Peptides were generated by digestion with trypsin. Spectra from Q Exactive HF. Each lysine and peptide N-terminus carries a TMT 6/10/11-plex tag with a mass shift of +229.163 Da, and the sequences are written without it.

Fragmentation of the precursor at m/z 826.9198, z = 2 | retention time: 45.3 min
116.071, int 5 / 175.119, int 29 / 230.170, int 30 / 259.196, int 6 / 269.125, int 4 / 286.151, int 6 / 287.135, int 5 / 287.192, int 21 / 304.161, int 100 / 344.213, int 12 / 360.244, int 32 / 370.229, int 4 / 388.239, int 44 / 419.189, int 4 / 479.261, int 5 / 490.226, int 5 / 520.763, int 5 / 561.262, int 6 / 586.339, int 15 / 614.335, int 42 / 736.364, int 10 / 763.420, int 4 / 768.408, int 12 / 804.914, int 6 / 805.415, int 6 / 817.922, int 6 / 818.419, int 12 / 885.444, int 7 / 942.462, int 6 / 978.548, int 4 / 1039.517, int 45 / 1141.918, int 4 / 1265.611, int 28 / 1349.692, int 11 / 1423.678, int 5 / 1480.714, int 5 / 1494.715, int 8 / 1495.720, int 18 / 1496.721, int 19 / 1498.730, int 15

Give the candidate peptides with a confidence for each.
{"GTPEPGPLNAADER": "confident"}

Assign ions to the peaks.
m/z 175.12: y(1)
m/z 230.17: tag ion
m/z 259.20: a(1)
m/z 286.15: y(2)-18
m/z 287.14: y(2)-17
m/z 287.19: b(1)
m/z 304.16: y(2)
m/z 360.24: a(2)
m/z 370.23: b(2)-18
m/z 388.24: b(2)
m/z 419.19: y(3)
m/z 479.26: PGPLN internal
m/z 490.23: y(4)
m/z 561.26: y(5)
m/z 586.34: a(4)
m/z 614.34: b(4)
m/z 768.41: b(6)
m/z 817.92: precursor-18^2
m/z 818.42: precursor-17^2
m/z 885.44: y(8)
m/z 942.46: y(9)
m/z 978.55: b(8)
m/z 1039.52: y(10)
m/z 1265.61: y(12)
m/z 1349.69: b(12)